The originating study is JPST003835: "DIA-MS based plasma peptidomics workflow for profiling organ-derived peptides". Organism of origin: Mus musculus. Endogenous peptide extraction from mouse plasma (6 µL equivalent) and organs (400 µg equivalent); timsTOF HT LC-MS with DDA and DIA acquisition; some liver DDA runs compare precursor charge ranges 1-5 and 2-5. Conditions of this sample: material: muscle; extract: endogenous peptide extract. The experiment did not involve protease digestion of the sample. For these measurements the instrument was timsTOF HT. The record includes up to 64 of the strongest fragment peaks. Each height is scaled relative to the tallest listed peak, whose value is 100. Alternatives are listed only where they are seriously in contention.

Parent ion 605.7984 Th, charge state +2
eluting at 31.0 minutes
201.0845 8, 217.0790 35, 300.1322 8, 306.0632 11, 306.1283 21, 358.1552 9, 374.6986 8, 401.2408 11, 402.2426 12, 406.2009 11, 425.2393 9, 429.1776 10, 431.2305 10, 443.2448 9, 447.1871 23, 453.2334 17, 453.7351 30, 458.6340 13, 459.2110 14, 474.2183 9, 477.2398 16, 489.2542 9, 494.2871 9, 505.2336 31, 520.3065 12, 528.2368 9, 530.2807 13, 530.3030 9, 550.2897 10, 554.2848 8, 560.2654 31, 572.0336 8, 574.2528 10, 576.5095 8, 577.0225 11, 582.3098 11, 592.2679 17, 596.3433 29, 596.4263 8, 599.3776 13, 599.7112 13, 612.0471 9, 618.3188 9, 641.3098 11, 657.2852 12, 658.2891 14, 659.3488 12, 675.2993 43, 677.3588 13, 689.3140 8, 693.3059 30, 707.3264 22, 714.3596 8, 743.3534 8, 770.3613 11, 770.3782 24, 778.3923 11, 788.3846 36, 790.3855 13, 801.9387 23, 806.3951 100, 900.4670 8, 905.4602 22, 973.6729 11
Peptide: VEEFSTLVAES
Chance of being right: 99%
Modified residues: none; Formula: C53H83N11O21; Calculated mass: 1209.5765 Da; Precursor error: +4.7 ppm; Intensity explained: 37%; Backbone bonds with an ion: 6 of 10; Protein's organism: Mus musculus; Precursor neutral mass: 1209.582 Da
Peak labels:
mz,ion
806.3951,b7
675.2993,b6-H2O
788.3846,b7-H2O
217.0790,y2-H2O
505.2336,b4
693.3059,b6
905.4602,b8
306.1283,y3
592.2679,b5
778.3923,a7
401.2408,STLV internal
574.2528,b5-H2O
358.1552,b3